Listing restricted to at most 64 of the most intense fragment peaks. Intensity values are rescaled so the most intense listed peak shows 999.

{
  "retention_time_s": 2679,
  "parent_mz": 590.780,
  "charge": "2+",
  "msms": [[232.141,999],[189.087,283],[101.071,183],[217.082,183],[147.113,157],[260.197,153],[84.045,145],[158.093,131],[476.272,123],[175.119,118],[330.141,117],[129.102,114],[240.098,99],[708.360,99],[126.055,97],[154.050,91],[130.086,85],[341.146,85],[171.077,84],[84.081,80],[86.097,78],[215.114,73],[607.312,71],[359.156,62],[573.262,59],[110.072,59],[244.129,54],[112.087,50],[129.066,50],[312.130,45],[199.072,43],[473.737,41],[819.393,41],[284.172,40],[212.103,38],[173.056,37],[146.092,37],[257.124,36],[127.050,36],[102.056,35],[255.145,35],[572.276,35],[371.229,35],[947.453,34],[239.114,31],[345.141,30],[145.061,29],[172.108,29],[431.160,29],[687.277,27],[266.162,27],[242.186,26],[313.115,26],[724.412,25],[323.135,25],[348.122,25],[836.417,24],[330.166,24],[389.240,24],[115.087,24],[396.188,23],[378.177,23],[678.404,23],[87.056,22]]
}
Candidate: SEQQTMSELK, 0.99
Modified residues: none | Chemical formula: C47H81N13O20S | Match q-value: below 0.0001 | Observed mass: 1179.545 Da | Order not shown by the fragments: S1-E2
Identified fragments: 84.045 = imm E-H2O, 84.081 = imm K-NH3, 86.097 = imm L/I, 101.071 = imm Q, 102.056 = imm E, 129.102 = y1-H2O, 130.086 = y1-NH3, 147.113 = y1, 189.087 = a2, 199.072 = b2-H2O, 217.082 = b2, 242.186 = y2-H2O, 260.197 = y2, 330.166 = internal SEL, 345.141 = b3, 348.122 = internal MSE, 371.229 = y3-H2O, 389.240 = y3, 473.737 = y8-H2O++, 476.272 = y4, 607.312 = y5, 687.277 = b6-H2O, 708.360 = y6, 819.393 = y7-NH3, 836.417 = y7, 947.453 = y8-NH3

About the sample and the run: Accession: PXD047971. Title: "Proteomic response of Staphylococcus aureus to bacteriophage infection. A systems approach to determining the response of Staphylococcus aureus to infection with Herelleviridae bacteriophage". This one is from Staphylococcus aureus. Recorded for this sample: strain: SA191REV (sequence type 239); material: cells; medium: LB. Peptides were produced with trypsin as the protease. Instrument = Q Exactive HF.